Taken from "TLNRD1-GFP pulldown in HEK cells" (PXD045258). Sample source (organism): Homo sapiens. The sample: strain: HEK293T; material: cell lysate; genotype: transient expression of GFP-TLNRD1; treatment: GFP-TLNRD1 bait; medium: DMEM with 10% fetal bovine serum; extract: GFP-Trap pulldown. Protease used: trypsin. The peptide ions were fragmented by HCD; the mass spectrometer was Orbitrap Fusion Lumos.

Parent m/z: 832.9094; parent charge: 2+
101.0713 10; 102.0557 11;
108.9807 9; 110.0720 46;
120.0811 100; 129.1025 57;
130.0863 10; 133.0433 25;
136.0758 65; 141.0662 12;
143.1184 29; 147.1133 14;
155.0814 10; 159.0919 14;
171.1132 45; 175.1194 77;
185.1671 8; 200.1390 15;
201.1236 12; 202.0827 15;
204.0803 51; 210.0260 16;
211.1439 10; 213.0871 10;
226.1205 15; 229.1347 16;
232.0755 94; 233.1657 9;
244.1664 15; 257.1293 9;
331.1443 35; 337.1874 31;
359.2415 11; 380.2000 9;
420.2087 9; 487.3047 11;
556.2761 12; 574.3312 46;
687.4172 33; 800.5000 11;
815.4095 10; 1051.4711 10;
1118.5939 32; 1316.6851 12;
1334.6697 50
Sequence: C(cam)AVSEGC(cam)TLLSQALR, 0.99
Calculated monoisotopic mass: 1663.8022 Da
Precursor error: +1.2 ppm
Backbone bonds with an ion: 9 of 14
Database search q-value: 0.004
Protein: Talin rod domain-containing protein 1 (TLNRD1, Q9H1K6)
Species: Homo sapiens
Observed mass: 1663.804 Da
Interpreted peaks:
  175.1194 y1 +R
  359.2415 y3 +AL
  487.3047 y4 +Q
  574.3312 y5 +S
  687.4172 y6 +L
  800.5000 y7 +L
  1118.5939 y10 +GC(cam)T
  1334.6697 y12 +SE
  232.0755 b2 +C(cam)A
  331.1443 b3 +V
  133.0433 a1
  204.0803 a2
  143.1184 internal AV-CO
  171.1132 internal AV
  201.1236 internal LS
  101.0713 immonium Q
  102.0557 immonium E